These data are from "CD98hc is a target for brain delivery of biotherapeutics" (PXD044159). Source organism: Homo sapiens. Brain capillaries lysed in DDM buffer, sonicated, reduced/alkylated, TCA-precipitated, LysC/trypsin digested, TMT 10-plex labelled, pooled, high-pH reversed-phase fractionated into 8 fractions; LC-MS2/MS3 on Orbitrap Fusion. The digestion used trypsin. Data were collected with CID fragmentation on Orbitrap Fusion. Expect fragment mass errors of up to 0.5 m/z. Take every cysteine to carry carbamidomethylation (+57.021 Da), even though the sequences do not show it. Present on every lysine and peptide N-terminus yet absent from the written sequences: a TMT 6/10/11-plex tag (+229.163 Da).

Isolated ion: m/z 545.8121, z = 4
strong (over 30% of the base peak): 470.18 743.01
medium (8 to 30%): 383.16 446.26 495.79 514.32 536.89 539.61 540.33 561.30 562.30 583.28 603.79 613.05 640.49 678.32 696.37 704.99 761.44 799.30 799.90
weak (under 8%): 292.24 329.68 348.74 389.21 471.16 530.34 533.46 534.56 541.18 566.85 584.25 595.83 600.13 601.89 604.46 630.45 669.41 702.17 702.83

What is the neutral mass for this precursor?
Multiplying (m/z − 1.00728) by 4 gives a neutral mass of 2179.219 Da.

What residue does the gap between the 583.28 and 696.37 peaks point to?
The gap equals 113.09 and corresponds to leucine or isoleucine (L/I), which has a residue mass of 113.08.

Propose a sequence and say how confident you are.
LLALHNVSFMELLSAHR (confident)

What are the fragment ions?
743.01,b11++
470.18,y4+
799.30,b12++
583.28,y5+
640.49,b4+
539.61,b8++
495.79,b7++
603.79,b9-H2O++
678.32,b10++ or y6-H2O+
613.05,b9++
696.37,y6+
383.16,y3+
446.26,b6++
514.32,y13+++
389.21,b5++
348.74,y6++
471.16,y4+ isotope
530.34,b8-H2O++
595.83,y10++
292.24,y5++
584.25,y5+ isotope